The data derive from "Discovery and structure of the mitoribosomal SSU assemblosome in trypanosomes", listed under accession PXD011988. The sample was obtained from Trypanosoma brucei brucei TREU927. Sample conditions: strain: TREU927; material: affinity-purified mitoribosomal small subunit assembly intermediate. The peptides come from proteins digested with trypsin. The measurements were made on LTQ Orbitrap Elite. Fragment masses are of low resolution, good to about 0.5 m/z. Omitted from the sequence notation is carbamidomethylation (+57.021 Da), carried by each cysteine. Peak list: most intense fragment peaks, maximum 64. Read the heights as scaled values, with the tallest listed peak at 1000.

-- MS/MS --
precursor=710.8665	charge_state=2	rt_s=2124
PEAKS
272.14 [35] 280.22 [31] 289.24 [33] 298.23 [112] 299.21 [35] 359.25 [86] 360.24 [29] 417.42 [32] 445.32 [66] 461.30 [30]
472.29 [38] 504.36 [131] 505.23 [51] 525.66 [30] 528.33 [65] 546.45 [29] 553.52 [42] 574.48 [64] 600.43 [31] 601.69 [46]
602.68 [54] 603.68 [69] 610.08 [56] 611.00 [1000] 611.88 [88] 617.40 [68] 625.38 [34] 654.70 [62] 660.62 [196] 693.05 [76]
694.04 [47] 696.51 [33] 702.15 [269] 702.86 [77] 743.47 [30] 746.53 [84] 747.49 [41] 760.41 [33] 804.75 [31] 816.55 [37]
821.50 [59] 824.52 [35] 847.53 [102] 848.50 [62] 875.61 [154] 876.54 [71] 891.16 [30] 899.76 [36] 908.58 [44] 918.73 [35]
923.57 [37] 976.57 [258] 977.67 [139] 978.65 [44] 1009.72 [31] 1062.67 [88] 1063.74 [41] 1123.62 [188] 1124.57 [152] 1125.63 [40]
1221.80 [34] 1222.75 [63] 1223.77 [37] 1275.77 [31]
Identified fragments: y3 +AAK at 289.24 | y5 +SQ at 504.36 | y6 +L at 617.40 | y7 +E at 746.53 | y8 +E at 875.61 | y9 +T at 976.57 | y10 +F at 1123.62 | y11 +V at 1222.75 | y12(2+) +P at 660.62 | b3 +TPV at 298.23 | b4 +F at 445.32 | b5 +T at 546.45 | y3-NH3 at 272.14 | y6-NH3 at 600.43 | b3-H2O at 280.22 | b5-H2O at 528.33 | prec-H2O(2+) at 702.15 | y5 M+1 at 505.23 | y7 M+1 at 747.49 | y8 M+1 at 876.54 | y9 M+1 at 977.67 | y10 M+1 at 1124.57 | y11 M+1 at 1223.77
Assignment: TPVFTEELSQAAK (confidence 99%)
Molecular formula: C63H101N15O22
Error: -4.3 ppm
Explained intensity: 44%
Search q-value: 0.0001
Organism: Trypanosoma brucei
Observed mass: 1419.718 Da